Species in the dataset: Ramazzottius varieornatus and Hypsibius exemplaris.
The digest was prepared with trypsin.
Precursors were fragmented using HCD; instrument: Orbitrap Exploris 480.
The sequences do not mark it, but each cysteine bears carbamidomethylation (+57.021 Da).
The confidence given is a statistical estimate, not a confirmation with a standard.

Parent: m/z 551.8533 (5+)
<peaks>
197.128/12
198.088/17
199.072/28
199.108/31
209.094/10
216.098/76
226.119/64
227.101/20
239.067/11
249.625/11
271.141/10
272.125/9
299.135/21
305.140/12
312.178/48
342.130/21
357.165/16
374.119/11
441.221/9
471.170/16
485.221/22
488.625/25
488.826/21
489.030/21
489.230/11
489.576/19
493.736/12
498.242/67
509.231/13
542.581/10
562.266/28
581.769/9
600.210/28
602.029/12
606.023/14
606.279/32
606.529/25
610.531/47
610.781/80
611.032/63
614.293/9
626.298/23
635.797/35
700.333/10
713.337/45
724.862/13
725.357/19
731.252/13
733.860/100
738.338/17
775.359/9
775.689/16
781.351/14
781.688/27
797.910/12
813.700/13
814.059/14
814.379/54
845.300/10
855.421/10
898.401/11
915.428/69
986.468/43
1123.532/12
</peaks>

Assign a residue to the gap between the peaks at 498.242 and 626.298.
Gap: 128.056 | Match: glutamine (Q) | Residue mass: 128.059

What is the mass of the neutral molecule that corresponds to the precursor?
Evaluating 5 × (m/z − 1.00728) gives 2754.230 Da.

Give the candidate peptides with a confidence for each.
NTTPEDEEMNKPVFHATTSQGEHR (prob. 0.99)

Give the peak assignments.
int. PV at 197.128 | b2-H2O+ at 198.088 | b2-NH3+ at 199.072 | int. TP at 199.108 | int. PE-H2O at 209.094 | b2+ at 216.098 | int. PE at 227.101 | y4++ at 249.625 | b3-H2O+ at 299.135 | y5-NH3++ at 305.140 | y2+ at 312.178 | int. PED at 342.130 | y6++ at 357.165 | int. EDE at 374.119 | y3+ at 441.221 | int. PEDE at 471.170 | y9-NH3++ at 485.221 | y21^5 at 488.625 | y21^5 iso1 at 488.826 | y21^5 iso2 at 489.030 | y21^5 iso3 at 489.230 | y13+++ at 489.576 | y9++ at 493.736 | y4+ at 498.242 | y10++ at 562.266 | y5+ at 626.298 | y11++ at 635.797 | y6+ at 713.337 | y13-H2O++ at 724.862 | y13-NH3++ at 725.357 | int. PEDEEM at 731.252 | y13++ at 733.860 | y19+++ at 738.338 | y20+++ at 781.351 | y20+++ iso1 at 781.688 | y14++ at 797.910 | y21+++ at 813.700 | y7+ at 814.379 | y8-NH3+ at 898.401 | y8+ at 915.428 | y9+ at 986.468 | y10+ at 1123.532